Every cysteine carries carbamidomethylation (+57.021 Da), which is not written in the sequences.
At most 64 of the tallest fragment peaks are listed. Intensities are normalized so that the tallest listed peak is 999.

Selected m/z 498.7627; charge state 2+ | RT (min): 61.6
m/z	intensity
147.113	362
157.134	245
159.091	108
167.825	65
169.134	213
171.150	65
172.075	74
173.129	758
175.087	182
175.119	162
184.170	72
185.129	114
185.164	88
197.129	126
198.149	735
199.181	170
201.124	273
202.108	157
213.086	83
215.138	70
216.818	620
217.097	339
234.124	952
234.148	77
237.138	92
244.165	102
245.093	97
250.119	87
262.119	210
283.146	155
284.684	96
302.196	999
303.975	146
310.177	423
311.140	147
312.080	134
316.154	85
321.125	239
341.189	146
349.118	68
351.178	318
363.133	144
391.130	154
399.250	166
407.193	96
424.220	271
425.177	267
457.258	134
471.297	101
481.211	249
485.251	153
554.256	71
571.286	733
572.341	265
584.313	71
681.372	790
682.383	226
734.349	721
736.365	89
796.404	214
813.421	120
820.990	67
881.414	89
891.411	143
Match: SLDPVFYR, 99%
Chemical formula: C47H69N11O13 | Theoretical neutral mass: 995.5076 Da | Matched intensity: 18% | Cleavages seen: 5 of 7 | Organism: Bos taurus | Precursor neutral mass: 995.511 Da
Annotation: 175.119: y1 | 485.251: y3 | 584.313: y4 | 681.372: y5 | 341.189: y5²⁺ | 796.404: y6 | 201.124: b2 | 316.154: b3 | 173.129: a2

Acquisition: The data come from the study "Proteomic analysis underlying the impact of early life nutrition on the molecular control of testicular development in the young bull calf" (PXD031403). Organism: Bos taurus. The sample: material: testes parenchyma. Proteins were cut into peptides with trypsin. Instrument: Q Exactive, HCD.